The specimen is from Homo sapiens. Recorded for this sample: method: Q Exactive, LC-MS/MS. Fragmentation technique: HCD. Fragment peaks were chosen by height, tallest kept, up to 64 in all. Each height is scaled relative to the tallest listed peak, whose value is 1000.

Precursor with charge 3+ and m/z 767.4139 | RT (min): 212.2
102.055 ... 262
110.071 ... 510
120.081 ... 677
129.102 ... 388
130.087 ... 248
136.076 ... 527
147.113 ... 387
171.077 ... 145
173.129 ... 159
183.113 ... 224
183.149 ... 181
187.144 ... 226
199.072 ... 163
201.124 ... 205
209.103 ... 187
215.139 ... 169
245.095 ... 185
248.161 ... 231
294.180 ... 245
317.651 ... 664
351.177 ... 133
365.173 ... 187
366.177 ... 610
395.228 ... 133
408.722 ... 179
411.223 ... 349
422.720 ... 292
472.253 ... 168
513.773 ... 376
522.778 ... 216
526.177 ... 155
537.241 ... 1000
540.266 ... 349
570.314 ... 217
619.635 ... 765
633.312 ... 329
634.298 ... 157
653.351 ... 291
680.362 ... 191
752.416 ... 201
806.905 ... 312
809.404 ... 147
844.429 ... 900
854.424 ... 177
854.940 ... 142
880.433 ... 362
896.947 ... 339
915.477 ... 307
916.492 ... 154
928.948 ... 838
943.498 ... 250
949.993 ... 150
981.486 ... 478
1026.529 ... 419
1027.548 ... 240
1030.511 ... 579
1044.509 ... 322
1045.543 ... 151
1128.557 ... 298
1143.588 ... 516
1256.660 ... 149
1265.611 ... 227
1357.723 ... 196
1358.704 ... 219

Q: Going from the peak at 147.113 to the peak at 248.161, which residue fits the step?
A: The residue matching the gap of 101.048 is threonine (T), residue mass 101.048.

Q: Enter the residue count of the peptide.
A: Length: 21 residues.

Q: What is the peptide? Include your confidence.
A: HAAAEGPPIVTLLDYVIEYTK
Confidence in the match: 0.99

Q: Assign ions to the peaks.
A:
147.113 y1
248.161 y2
411.223 y3
540.266 y4
653.351 y5
752.416 y6
915.477 y7
1030.511 y8
1143.588 y9
1357.723 y11
209.103 b2
351.177 b4
537.241 b6
634.298 b7
317.651 b7++
366.177 b8++
844.429 b9
422.720 b9++
943.498 b10
472.253 b10++
522.778 b11++
129.102 y1-H2O
130.087 y1-NH3
1026.529 b11-H2O
513.773 b11-H2O++
570.314 b12-H2O++
173.129 int. VT-CO
183.113 int. VT-H2O
187.144 int. TL-CO
201.124 int. VT
215.139 int. TL
102.055 E immonium
110.071 H immonium
136.076 Y immonium

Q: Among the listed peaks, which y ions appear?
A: y1, y2, y3, y4, y5, y6, y7, y8, y9 and y11.

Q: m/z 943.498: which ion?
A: The ion b10 gives the peak at m/z 943.498; it corresponds to the first 10 residues (HAAAEGPPIV), charge 1+.

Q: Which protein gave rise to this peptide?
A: Carnitine O-acetyltransferase (CRAT, P43155), residues 343 to 363.

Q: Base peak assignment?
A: At m/z 537.241 the ion is b6, which denotes the first 6 residues (HAAAEG), charge 1+.